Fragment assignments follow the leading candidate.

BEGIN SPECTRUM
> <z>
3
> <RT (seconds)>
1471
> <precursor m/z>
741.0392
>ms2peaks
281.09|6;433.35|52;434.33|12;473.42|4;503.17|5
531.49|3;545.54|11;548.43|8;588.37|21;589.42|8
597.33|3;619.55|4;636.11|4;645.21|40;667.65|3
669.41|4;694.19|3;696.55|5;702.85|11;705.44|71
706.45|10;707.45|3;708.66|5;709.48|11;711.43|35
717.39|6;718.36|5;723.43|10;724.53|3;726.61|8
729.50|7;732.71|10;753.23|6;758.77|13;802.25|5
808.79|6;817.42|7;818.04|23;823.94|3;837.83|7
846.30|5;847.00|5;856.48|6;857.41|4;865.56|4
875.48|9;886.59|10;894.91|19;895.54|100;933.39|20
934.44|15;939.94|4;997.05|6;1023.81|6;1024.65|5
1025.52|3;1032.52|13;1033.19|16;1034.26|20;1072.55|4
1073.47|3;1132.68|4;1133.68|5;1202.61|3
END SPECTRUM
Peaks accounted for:
* 433.35 = y2
* 548.43 = y3
* 619.55 = y4
* 706.45 = y5
* 1132.68 = y9
* 645.21 = y10^2+
* 702.85 = y11^2+
* 473.42 = b2
* 588.37 = b3
* 717.39 = b4
* 933.39 = b6
* 758.77 = b11^2+
* 894.91 = b14^2+
* 1072.55 = b7-NH3
* 545.54 = b7^2+ or y13^3+
* 434.33 = y2 isotope
* 589.42 = b3 isotope
* 707.45 = y5 isotope
* 934.44 = b6 isotope
* 1073.47 = b7-NH3 isotope
Peptide call: [TMT6plex]-NEDETDRPSLESAN[Deamidated]GK[TMT6plex] (fairly high)
Modifications: a TMT 6/10/11-plex tag on the N-terminus, deamidation on N14 and a TMT 6/10/11-plex tag on K16; Molecular formula: C85[13C]8H151N23[15N]2O37; Monoisotopic mass: 2220.0912 Da; Error: +2.1 ppm; Backbone bonds with an ion: 10 of 15; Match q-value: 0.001; Source protein: ADP-ribosylation factor-like protein 13B (ARL13B, Q3SXY8); Residues the ladder does not order: N1-E2, P8-E11, G15-K16

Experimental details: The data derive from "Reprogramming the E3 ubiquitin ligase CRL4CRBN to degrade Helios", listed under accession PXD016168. organism=Homo sapiens. Sample details: run type: fraction series; strain: Jurkat; material: cells; health: T-cell acute lymphoblastic leukemia cell line; time: 4 hours; tmt channels: vehicle (DMSO) x3, ALV1 1 µM, ALV2 1 µM; fraction: 11. Enzyme used for proteolysis: trypsin. Acquisition: CID on Orbitrap Fusion Lumos. Expect fragment mass errors of up to 0.5 m/z.